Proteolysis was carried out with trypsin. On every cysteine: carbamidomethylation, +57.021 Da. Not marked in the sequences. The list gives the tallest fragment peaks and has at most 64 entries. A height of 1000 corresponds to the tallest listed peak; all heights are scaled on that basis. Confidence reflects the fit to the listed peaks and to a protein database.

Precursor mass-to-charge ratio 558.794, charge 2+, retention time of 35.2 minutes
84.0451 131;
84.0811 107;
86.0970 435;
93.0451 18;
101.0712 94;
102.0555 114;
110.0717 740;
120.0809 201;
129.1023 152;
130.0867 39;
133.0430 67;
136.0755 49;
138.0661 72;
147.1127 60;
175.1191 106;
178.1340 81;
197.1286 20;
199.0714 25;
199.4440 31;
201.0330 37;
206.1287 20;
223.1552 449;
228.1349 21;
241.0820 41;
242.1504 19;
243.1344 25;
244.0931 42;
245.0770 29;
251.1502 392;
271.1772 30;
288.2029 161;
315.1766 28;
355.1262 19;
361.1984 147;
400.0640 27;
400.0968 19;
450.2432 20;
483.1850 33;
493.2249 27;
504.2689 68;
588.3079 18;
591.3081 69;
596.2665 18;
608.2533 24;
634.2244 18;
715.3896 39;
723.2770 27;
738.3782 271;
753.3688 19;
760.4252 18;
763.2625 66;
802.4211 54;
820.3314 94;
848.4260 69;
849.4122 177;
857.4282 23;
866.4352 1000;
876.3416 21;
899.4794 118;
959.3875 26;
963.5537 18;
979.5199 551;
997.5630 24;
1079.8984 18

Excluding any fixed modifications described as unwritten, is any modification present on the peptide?
No modification to report.

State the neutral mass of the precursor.
From (m/z − 1.00728) × 2 we get 1115.573 Da.

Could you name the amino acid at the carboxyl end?
The residue is arginine (R).

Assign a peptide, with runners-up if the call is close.
HLQFSSELR - 0.99

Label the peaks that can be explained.
866.44: y7
110.07: Imm-H
979.52: y8
223.16: a2
86.10: Imm-L/I
251.15: b2
738.38: y6
120.08: Imm-F
849.41: y7-NH3
288.20: y2
361.20: b3-H2O
84.05: Imm-E-H2O
102.06: Imm-E
175.12: y1
101.07: Imm-Q
591.31: y5
848.43: y7-H2O
271.18: y2-NH3
243.13: EL internal
242.15: LQ internal